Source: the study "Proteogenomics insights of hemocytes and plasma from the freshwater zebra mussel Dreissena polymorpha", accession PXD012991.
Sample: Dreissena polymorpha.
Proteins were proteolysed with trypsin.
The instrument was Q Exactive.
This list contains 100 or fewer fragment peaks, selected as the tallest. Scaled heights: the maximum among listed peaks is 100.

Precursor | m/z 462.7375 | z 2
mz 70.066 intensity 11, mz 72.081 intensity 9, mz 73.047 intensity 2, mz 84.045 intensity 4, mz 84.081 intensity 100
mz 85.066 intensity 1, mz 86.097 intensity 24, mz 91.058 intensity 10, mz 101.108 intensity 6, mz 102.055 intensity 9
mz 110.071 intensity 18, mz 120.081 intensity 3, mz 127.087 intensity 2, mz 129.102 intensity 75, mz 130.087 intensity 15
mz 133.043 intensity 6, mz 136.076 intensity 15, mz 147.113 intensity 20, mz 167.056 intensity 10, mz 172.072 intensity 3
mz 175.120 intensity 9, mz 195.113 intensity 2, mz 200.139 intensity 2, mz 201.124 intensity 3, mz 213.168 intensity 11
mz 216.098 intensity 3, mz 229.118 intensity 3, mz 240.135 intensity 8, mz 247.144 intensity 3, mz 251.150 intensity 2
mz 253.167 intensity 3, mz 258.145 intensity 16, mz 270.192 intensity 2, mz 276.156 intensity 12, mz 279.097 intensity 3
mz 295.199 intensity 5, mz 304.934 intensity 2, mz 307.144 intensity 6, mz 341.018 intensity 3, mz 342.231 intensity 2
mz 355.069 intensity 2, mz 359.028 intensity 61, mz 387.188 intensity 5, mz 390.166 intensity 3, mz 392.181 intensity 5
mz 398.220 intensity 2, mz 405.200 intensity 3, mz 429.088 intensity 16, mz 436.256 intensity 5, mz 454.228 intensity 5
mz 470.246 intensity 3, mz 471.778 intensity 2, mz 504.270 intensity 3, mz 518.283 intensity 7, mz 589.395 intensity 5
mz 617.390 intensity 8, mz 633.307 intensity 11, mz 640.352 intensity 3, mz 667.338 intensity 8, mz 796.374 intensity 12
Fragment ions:
84.045 imm(E-18)
84.081 imm(K-17)
86.097 imm(L/I)
101.108 a1
102.055 imm(E)
129.102 y1-18
130.087 y1-17
136.076 imm(Y)
147.113 y1
258.145 y2-18
276.156 y2
387.188 y3-18
390.166 b3-17
392.181 internal YDI
405.200 y3
454.228 parent-17^2
518.283 y4
633.307 y5
796.374 y6
Best candidate: KYDIEEK (99%)
Elemental formula: C41H65N9O15; Intensity explained: 57%; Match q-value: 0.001; Organism: Dreissena polymorpha; Neutral mass: 923.460 Da